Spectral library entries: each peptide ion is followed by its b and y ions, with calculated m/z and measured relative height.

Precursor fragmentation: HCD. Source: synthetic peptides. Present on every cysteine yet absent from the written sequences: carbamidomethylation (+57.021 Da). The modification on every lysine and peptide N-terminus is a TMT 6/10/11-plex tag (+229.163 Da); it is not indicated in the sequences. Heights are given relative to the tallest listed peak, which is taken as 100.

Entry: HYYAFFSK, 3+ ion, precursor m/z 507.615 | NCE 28
#1 265.650 -> I=4 <b2 2+>
#2 305.692 -> I=13 <y3 2+>
#3 347.182 -> I=41 <b3 2+>
#4 367.229 -> I=15 <b1>
#5 376.276 -> I=26 <y1>
#6 379.226 -> I=3 <y4 2+>
#7 382.700 -> I=72 <b4 2+>
#8 456.234 -> I=13 <b5 2+>
#9 463.308 -> I=100 <y2>
#10 530.292 -> I=28 <b2>
#11 577.808 -> I=3 <y7 2+>
#12 610.376 -> I=69 <y3>
#13 693.356 -> I=17 <b3>
#14 757.445 -> I=22 <y4>
#15 764.393 -> I=53 <b4>
#16 828.482 -> I=10 <y5>
#17 911.461 -> I=25 <b5>

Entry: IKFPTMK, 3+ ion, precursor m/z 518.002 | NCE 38
#1 343.254 -> I=34 <b1>
#2 350.760 -> I=76 <b2 2+>
#3 353.212 -> I=8 <y4 2+>
#4 376.276 -> I=34 <y1>
#5 424.294 -> I=88 <b3 2+>
#6 472.820 -> I=4 <b4 2+>
#7 507.316 -> I=34 <y2>
#8 523.344 -> I=29 <b5 2+>
#9 588.864 -> I=12 <b6 2+>
#10 605.375 -> I=57 <y6 2+>
#11 608.364 -> I=24 <y3>
#12 700.512 -> I=6 <b2>
#13 705.417 -> I=100 <y4>
#14 847.581 -> I=7 <b3>
#15 852.485 -> I=22 <y5>
#16 1045.681 -> I=1 <b5>

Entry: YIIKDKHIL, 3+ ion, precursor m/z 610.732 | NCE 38
#1 132.102 -> I=5 <y1>
#2 245.186 -> I=5 <y2>
#3 370.255 -> I=3 <y4 2+>
#4 382.245 -> I=17 <y3>
#5 393.234 -> I=45 <b1>
#6 488.833 -> I=8 <b4 2+>
#7 506.318 -> I=26 <b2>
#8 546.347 -> I=100 <b5 2+>
#9 606.397 -> I=11 <y6 2+>
#10 619.402 -> I=18 <b3>
#11 662.939 -> I=22 <y7 2+>
#12 719.482 -> I=25 <y8 2+>
#13 724.976 -> I=11 <b6 2+>
#14 739.503 -> I=54 <y4>
#15 793.505 -> I=8 <b7 2+>
#16 854.530 -> I=9 <y5>
#17 1091.687 -> I=11 <b5>
#18 1211.788 -> I=3 <y6>

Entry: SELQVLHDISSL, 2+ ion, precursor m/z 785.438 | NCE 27
#1 110.071 -> I=4 <H immonium>
#2 306.166 -> I=3 <y3>
#3 446.245 -> I=2 <b2>
#4 518.803 -> I=17 <b7 2+>
#5 534.277 -> I=3 <y5>
#6 559.329 -> I=2 <b3>
#7 576.317 -> I=100 <b8 2+>
#8 632.859 -> I=85 <b9 2+>
#9 671.336 -> I=17 <y6>
#10 676.375 -> I=49 <b10 2+>
#11 687.387 -> I=6 <b4>
#12 719.891 -> I=20 <b11 2+>
#13 784.420 -> I=8 <y7>
#14 786.456 -> I=20 <b5>
#15 883.488 -> I=2 <y8>
#16 899.540 -> I=25 <b6>
#17 1036.599 -> I=5 <b7>
#18 1151.626 -> I=2 <b8>

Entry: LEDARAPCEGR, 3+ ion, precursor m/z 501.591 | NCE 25
#1 232.140 -> I=4 <y2>
#2 309.637 -> I=1 <y5 2+>
#3 407.735 -> I=2 <b5 2+>
#4 458.725 -> I=100 <y8 2+>
#5 587.324 -> I=48 <b3>
#6 618.266 -> I=2 <y5>
#7 636.316 -> I=6 <b9 2+>
#8 664.827 -> I=1 <b10 2+>
#9 689.304 -> I=2 <y6>

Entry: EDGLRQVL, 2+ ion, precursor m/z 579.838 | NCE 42
#1 132.102 -> I=20 <y1>
#2 231.170 -> I=14 <y2>
#3 359.213 -> I=22 <b1>
#4 400.727 -> I=66 <b5 2+>
#5 464.756 -> I=24 <b6 2+>
#6 474.240 -> I=77 <b2>
#7 514.290 -> I=11 <b7 2+>
#8 515.330 -> I=7 <y4>
#9 531.261 -> I=76 <b3>
#10 644.345 -> I=48 <b4>
#11 685.436 -> I=100 <y6>
#12 800.446 -> I=35 <b5>

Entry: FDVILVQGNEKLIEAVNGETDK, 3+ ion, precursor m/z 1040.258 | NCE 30
#1 376.276 -> I=100 <y1>
#2 377.239 -> I=13 <b1>
#3 491.303 -> I=5 <y2>
#4 492.266 -> I=38 <b2>
#5 591.334 -> I=25 <b3>
#6 592.350 -> I=15 <y3>
#7 704.418 -> I=35 <b4>
#8 778.414 -> I=20 <y5>
#9 817.502 -> I=33 <b5>
#10 851.501 -> I=20 <b11 2+>
#11 888.019 -> I=20 <y12 2+>
#12 892.457 -> I=29 <y6>
#13 908.043 -> I=35 <b12 2+>
#14 916.570 -> I=29 <b6>
#15 952.541 -> I=11 <y13 2+>
#16 964.585 -> I=44 <b13 2+>
#17 991.526 -> I=24 <y7>
#18 1009.562 -> I=22 <y14 2+>
#19 1029.106 -> I=36 <b14 2+>
#20 1038.073 -> I=20 <y15 2+>
#21 1044.629 -> I=16 <b7>
#22 1062.563 -> I=27 <y8>
#23 1064.625 -> I=27 <b15 2+>
#24 1102.102 -> I=25 <y16 2+>
#25 1114.159 -> I=31 <b16 2+>
#26 1151.636 -> I=27 <y17 2+>
#27 1171.180 -> I=11 <b17 2+>
#28 1191.605 -> I=33 <y9>
#29 1208.178 -> I=45 <y18 2+>
#30 1264.212 -> I=18 <b19 2+>
#31 1264.720 -> I=36 <y19 2+>
#32 1304.690 -> I=20 <y10>
#33 1314.255 -> I=36 <y20 2+>
#34 1314.736 -> I=35 <b20 2+>
#35 1371.768 -> I=25 <y21 2+>
#36 1372.250 -> I=49 <b21 2+>

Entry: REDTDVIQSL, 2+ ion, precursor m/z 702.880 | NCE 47
#1 132.102 -> I=9 <y1>
#2 219.134 -> I=4 <y2>
#3 386.271 -> I=4 <b1>
#4 423.711 -> I=100 <b5 2+>
#5 473.246 -> I=5 <b6 2+>
#6 515.314 -> I=2 <b2>
#7 529.788 -> I=1 <b7 2+>
#8 630.341 -> I=8 <b3>
#9 731.389 -> I=2 <b4>
#10 775.420 -> I=2 <y7>
#11 846.415 -> I=49 <b5>
#12 945.484 -> I=5 <b6>

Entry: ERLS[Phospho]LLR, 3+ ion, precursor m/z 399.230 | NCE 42
#1 175.119 -> I=100 <y1>
#2 258.161 -> I=38 <b2 2+>
#3 288.203 -> I=35 <y2>
#4 314.703 -> I=4 <b3 2+>
#5 359.213 -> I=11 <b1>
#6 401.287 -> I=9 <y3>
#7 515.314 -> I=2 <b2>
#8 628.398 -> I=1 <b3>

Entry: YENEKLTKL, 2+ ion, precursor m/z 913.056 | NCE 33
#1 393.234 -> I=36 <b1>
#2 489.360 -> I=31 <y2>
#3 522.276 -> I=35 <b2>
#4 530.878 -> I=31 <y5 2+>
#5 561.813 -> I=5 <b5 2+>
#6 590.407 -> I=37 <y3>
#7 595.400 -> I=8 <y6 2+>
#8 618.355 -> I=10 <b6 2+>
#9 636.319 -> I=13 <b3>
#10 652.421 -> I=34 <y7 2+>
#11 668.879 -> I=10 <b7 2+>
#12 703.492 -> I=27 <y4>
#13 716.942 -> I=21 <y8 2+>
#14 765.362 -> I=26 <b4>
#15 847.508 -> I=100 <b8 2+>
#16 1060.749 -> I=19 <y5>
#17 1122.620 -> I=17 <b5>
#18 1189.792 -> I=7 <y6>
#19 1235.704 -> I=15 <b6>
#20 1303.835 -> I=15 <y7>
#21 1336.751 -> I=11 <b7>
#22 1432.878 -> I=16 <y8>

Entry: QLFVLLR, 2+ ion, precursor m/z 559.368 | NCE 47
#1 175.119 -> I=100 <y1>
#2 288.203 -> I=9 <y2>
#3 358.229 -> I=60 <b1>
#4 401.287 -> I=7 <y3>
#5 471.313 -> I=65 <b2>
#6 500.355 -> I=5 <y4>
#7 618.381 -> I=69 <b3>
#8 647.424 -> I=6 <y5>
#9 717.450 -> I=30 <b4>
#10 760.508 -> I=7 <y6>
#11 830.534 -> I=5 <b5>

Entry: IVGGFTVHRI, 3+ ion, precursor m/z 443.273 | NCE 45
#1 213.135 -> I=19 <y3 2+>
#2 262.669 -> I=2 <y4 2+>
#3 288.203 -> I=20 <y2>
#4 343.254 -> I=100 <b1>
#5 425.262 -> I=40 <y3>
#6 442.323 -> I=27 <b2>
#7 499.344 -> I=45 <b3>
#8 524.330 -> I=15 <y4>
#9 556.366 -> I=49 <b4>
#10 625.378 -> I=8 <y5>
#11 703.434 -> I=5 <b5>

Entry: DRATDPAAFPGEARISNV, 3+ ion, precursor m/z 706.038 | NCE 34
#1 251.153 -> I=2 <b2 2+>
#2 337.195 -> I=3 <b4 2+>
#3 345.197 -> I=2 <b1>
#4 394.709 -> I=100 <b5 2+>
#5 443.235 -> I=5 <b6 2+>
#6 471.754 -> I=5 <y9 2+>
#7 478.754 -> I=12 <b7 2+>
#8 514.272 -> I=13 <b8 2+>
#9 587.806 -> I=5 <b9 2+>
#10 659.383 -> I=5 <y6>
#11 729.365 -> I=2 <b12 2+>
#12 788.410 -> I=11 <b5>
#13 845.448 -> I=6 <y8>
#14 942.500 -> I=14 <y9>
#15 956.500 -> I=1 <b7>
#16 1027.537 -> I=3 <b8>
#17 1089.569 -> I=2 <y10>
#18 1160.606 -> I=1 <y11>
#19 1328.680 -> I=8 <b11>